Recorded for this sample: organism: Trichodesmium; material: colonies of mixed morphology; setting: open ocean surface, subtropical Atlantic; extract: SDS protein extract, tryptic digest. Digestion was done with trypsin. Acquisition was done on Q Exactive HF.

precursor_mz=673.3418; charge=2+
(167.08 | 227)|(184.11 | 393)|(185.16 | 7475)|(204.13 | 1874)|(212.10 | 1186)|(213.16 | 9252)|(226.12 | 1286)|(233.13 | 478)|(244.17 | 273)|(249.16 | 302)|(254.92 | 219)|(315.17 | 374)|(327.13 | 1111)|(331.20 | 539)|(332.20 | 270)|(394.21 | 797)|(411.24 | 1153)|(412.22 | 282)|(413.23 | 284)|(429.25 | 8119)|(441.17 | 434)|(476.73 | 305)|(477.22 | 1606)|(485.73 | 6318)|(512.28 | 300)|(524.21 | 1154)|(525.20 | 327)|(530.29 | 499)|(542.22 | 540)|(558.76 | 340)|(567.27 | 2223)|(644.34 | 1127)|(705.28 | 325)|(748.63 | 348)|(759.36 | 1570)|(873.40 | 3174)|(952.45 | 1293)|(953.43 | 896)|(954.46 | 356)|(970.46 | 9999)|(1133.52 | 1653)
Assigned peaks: 204.13 = y2, 429.25 = y4, 530.29 = y5, 644.34 = y6, 759.36 = y7, 873.40 = y8, 970.46 = y9, 485.73 = y9^2, 1133.52 = y10, 567.27 = y10^2, 213.16 = b2, 315.17 = y3-17, 411.24 = y4-18, 412.22 = y4-17, 512.28 = y5-18, 952.45 = y9-18, 953.43 = y9-17, 476.73 = y9-18^2, 477.22 = y9-17^2, 558.76 = y10-17^2, 185.16 = a2, 184.11 = PN-28 internal, 212.10 = PN internal, 226.12 = PQ internal, 327.13 = PND internal, 441.17 = PNDN internal, 542.22 = PNDNT internal
ID: VLYPNDNTPQGK
Probability: 99%
Modifications: none | Molecular formula: C59H92N16O20 | Theoretical neutral mass: 1344.6674 Da | Precursor mass error: +1.2 ppm | Intensity explained: 92% | Backbone bonds with an ion: 8 of 11 | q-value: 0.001 | Measured neutral mass: 1344.669 Da